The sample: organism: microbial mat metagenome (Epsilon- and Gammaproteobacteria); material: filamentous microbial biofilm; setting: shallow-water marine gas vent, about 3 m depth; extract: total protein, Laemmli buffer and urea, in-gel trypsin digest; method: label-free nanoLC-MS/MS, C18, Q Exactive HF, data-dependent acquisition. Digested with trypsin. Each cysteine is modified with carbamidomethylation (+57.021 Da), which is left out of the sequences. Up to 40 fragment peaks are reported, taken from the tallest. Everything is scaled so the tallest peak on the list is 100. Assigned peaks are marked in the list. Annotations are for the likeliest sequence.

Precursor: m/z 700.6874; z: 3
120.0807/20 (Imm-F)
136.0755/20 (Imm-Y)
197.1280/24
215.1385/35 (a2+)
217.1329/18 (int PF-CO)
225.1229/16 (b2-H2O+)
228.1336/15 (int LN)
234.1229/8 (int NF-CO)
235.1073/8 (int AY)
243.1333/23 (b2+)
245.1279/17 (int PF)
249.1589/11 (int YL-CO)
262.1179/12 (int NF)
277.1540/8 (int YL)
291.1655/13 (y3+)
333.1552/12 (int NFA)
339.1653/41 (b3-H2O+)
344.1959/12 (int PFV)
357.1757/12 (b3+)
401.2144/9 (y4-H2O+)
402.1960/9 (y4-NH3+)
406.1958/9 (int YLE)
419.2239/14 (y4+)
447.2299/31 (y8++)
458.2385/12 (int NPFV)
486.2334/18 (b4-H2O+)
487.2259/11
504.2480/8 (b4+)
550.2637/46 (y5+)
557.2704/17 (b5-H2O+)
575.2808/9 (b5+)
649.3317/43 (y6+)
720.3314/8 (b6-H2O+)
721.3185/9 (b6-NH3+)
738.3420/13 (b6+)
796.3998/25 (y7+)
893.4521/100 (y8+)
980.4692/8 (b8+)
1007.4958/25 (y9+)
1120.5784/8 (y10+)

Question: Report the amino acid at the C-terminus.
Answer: Lysine [K].

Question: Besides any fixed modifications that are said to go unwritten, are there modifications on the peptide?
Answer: No modifications to list.

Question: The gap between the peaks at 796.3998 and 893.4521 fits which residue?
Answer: For a gap of 97.0523, the match is proline (P), with residue mass 97.0528.

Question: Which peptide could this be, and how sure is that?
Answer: ELNFAYLEINPFVMQGSK, confident

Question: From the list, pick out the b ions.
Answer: b2, b3, b4, b5, b6 and b8.

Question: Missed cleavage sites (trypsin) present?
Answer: None present.